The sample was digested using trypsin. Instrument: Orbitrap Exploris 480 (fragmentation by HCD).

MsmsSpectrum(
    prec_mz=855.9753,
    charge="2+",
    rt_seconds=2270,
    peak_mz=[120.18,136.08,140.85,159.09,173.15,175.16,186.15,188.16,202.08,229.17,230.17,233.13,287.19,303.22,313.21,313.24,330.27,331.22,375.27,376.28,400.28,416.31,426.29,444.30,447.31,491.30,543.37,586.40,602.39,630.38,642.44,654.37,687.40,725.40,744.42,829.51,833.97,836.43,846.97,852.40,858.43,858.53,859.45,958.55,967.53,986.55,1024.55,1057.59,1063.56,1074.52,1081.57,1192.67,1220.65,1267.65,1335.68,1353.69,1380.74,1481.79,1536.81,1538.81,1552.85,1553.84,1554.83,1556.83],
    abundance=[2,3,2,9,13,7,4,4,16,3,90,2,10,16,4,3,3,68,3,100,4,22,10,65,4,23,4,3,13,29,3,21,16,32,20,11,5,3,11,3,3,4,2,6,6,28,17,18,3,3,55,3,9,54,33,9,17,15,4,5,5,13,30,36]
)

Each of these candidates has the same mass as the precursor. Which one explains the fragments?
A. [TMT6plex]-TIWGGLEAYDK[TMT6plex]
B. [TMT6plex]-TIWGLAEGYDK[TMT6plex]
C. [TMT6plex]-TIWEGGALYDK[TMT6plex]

The answer is A. Compare the matched b and y ions: 18 for A, 14 for B and 12 for C.

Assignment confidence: near certain
Interpreted peaks:
376.28 y1+
230.17 cleaved tag
331.22 b1+
444.30 b2+
1081.57 y8+
1267.65 y9+
1335.68 b10+
725.40 y4+
630.38 b3+
986.55 b7+
491.30 y2+
416.31 a2+
654.37 y3+
744.42 b5+
1057.59 b8+
1024.55 y7+
1380.74 y10+
303.22 a1+
687.40 b4+
602.39 a3+
846.97 prec-H2O++
426.29 b2-H2O+
1220.65 b9+
159.09 imm(W)
967.53 y6+
958.55 a7+
836.43 y5-H2O+
136.08 imm(Y)
1063.56 y8-H2O+